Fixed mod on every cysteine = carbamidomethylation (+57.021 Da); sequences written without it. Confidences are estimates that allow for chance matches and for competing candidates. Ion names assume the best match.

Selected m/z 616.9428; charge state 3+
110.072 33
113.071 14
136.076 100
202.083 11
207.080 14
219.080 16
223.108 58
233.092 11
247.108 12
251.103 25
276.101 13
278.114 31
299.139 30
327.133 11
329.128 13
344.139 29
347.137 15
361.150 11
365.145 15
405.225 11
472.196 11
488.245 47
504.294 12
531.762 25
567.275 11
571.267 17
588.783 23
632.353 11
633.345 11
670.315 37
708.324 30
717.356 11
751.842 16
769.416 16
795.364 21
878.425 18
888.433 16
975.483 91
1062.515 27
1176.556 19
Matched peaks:
- y2, 207.08
- y3, 344.14
- y4, 472.20
- y5, 571.27
- y6, 708.32
- y8, 878.43
- y9, 975.48
- y9^2, 488.25
- y10, 1062.52
- y10^2, 531.76
- y11, 1176.56
- y11^2, 588.78
- y12^2, 670.32
- y13^2, 751.84
- y14^2, 795.36
- b4, 347.14
- b4-H2O, 329.13
- int. NS, 202.08
- int. MS, 219.08
- int. SY-CO, 223.11
- int. SY-H2O, 233.09
- int. SY, 251.10
- int. GMS, 276.10
- int. YN, 278.11
- int. YY-CO, 299.14
- int. YY, 327.13
- int. YNS, 365.15
- int. PGLH, 405.23
- int. PGLHV, 504.29
- int. PGLHVQ, 632.35
- immonium H, 110.07
- immonium Y, 136.08
Sequence: AGMSYYNSPGLHVQHMG
Confidence: 99%
Mods: none
Formula: C80H117N23O24S2
Calculated mass: 1847.8083 Da
Matched intensity: 89%
Protein: Coiled-coil domain-containing protein 6 (CCDC6, Q16204)
Residues: 388-404
Observed mass: 1847.807 Da
Order taken from the database: A1-M3, G10-L11, M16-G17

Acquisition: The sample under study is from Homo sapiens. Which fragmentation method? HCD.